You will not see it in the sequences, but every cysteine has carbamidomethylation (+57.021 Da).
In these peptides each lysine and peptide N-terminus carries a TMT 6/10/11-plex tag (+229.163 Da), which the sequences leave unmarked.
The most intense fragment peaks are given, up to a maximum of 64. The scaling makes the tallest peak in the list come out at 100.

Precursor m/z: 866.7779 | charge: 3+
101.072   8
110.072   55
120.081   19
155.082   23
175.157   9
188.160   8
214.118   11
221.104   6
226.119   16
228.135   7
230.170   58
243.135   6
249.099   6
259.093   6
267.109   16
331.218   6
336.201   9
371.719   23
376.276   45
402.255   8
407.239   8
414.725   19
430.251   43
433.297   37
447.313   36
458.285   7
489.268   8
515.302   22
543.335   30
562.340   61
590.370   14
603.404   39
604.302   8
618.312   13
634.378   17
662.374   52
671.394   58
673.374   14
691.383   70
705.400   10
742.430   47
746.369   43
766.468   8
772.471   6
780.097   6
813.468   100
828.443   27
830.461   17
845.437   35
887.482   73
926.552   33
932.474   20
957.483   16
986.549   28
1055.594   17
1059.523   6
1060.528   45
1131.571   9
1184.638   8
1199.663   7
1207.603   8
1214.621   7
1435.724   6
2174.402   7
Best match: AEIQAALEEAEGSLEHEEGK (prob. 0.99)
Modified residues: only the fixed ones
Monoisotopic mass: 2597.3226 Da
Precursor error: -4.1 ppm
Backbone bonds with an ion: 15 of 19
Annotation: 813.468 [b6], 691.383 [y4], 562.340 [y3], 230.170 [whole tag], 671.394 [b4], 110.072 [imm(H)], 742.430 [b5], 376.276 [y1], 430.251 [b2], 433.297 [y2], 926.552 [b7], 543.335 [b3], 828.443 [y5], 414.725 [y5++], 1055.594 [b8], 267.109 [int(EH)], 957.483 [y6], 673.374 [y4-H2O], 101.072 [imm(Q)], 1184.638 [b9], 402.255 [a2], 1214.621 [y9], 249.099 [int(EH-H2O)], 259.093 [int(EE)], 243.135 [int(EI)]

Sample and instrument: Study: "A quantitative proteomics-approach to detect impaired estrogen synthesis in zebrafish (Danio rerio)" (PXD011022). Source species: Danio rerio. Experimental condition: material: liver; time: 21 days exposure. The protein sample was treated with trypsin for digestion. The experiment used Q Exactive as its mass spectrometer.